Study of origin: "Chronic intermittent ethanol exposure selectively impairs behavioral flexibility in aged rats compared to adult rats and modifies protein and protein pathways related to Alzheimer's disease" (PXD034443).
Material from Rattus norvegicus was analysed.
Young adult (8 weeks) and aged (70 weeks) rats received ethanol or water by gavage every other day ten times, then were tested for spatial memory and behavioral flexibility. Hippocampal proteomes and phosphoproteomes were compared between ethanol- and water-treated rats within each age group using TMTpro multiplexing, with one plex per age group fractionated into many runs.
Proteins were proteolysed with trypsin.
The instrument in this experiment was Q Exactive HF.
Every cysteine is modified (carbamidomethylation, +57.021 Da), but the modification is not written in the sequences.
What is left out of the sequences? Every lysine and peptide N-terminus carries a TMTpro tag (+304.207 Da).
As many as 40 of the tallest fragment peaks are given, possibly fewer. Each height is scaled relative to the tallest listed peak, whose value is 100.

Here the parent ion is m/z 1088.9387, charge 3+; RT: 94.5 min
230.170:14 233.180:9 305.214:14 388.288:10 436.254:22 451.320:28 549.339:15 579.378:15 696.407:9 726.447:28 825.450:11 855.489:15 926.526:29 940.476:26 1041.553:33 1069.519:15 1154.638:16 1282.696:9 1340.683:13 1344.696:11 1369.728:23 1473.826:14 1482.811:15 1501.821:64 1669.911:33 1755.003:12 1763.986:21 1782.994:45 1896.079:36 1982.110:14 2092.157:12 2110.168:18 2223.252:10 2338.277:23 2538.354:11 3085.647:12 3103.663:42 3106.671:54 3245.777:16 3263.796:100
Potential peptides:
* MIFEDEKPALLSQIDAEFQK (confidence 99%)
Chemical formula: C130[13C]21H241N27[15N]6O43S | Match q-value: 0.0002 | Neutral mass: 3263.794 Da
Peaks accounted for:
ion	m/z
cleaved tag	305.214
b1	436.254
y1	451.320
b2	549.339
y2	579.378
b3	696.407
y3	726.447
b4	825.450
y4	855.489
y5	926.526
b5	940.476
y6	1041.553
b6	1069.519
y7	1154.638
y8	1282.696
y9	1369.728
a7	1473.826
y10	1482.811
b7	1501.821
b9	1669.911
a10	1755.003
y13	1763.986
b10	1782.994
b11	1896.079